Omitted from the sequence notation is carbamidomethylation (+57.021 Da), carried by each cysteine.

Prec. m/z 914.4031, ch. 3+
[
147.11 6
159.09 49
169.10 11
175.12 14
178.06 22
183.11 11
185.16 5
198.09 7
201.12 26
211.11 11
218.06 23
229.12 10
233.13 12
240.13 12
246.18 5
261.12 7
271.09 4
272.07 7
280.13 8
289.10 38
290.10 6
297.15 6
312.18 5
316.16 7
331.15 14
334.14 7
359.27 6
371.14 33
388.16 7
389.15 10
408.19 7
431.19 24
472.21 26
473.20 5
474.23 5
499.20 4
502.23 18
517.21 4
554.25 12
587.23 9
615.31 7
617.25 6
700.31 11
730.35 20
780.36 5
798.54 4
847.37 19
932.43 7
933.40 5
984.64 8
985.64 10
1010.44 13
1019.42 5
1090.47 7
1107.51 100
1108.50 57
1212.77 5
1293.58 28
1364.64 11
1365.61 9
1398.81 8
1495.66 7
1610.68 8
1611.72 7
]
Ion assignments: immonium W = 159.09 | int(PA) = 169.10 | y1+ = 175.12 | a2+ = 201.12 | b2-H2O+ = 211.11 | b2+ = 229.12 | int(PY-CO) = 233.13 | int(PY) = 261.12 | int(CQ) = 289.10 | int(QPA) = 297.15 | y2+ = 312.18 | int(PAF) = 316.16 | int(AFD) = 334.14 | b3-H2O+ = 371.14 | int(VCQ) = 388.16 | b3+ = 389.15 | int(PAFD) = 431.19 | y3+ = 472.21 | b4-H2O+ = 499.20 | int(PAFDA) = 502.23 | b4+ = 517.21 | y8++ = 554.25 | y4+ = 587.23 | int(PAFDAI) = 615.31 | y5+ = 700.31 | y6+ = 847.37 | y7+ = 1010.44 | y8-NH3+ = 1090.47 | y8+ = 1107.51 | y9+ = 1293.58 | y10+ = 1364.64 | y11+ = 1495.66 | y12+ = 1610.68
Leading candidate: EVCQPAFDAIDMAWPYFLDCHR 99%
Mods: only the fixed ones
Explained intensity: 64%
Bonds covered: 15 of 21
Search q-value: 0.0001
Protein match: Carboxypeptidase Z (CPZ, Q66K79)
Residues: 127-148
Species: Homo sapiens
Residues the ladder does not order: E1-V2, P5-I10

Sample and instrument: The sample under study is from Homo sapiens. The study compares the proteome of whole ejaculate with the proteomes of seminal plasma and spermatozoa separated from the same ejaculate. The aim is to judge whether ejaculate can serve as a simple specimen for protein markers of male fertility. Semen came from three healthy normozoospermic fertile donors; each fraction was measured by label-free shotgun proteomics with technical replicate injections. Conditions of this sample: material: seminal plasma; clinical group: healthy normozoospermic fertile. The digesting enzyme was trypsin. Acquisition was done on Q Exactive HF.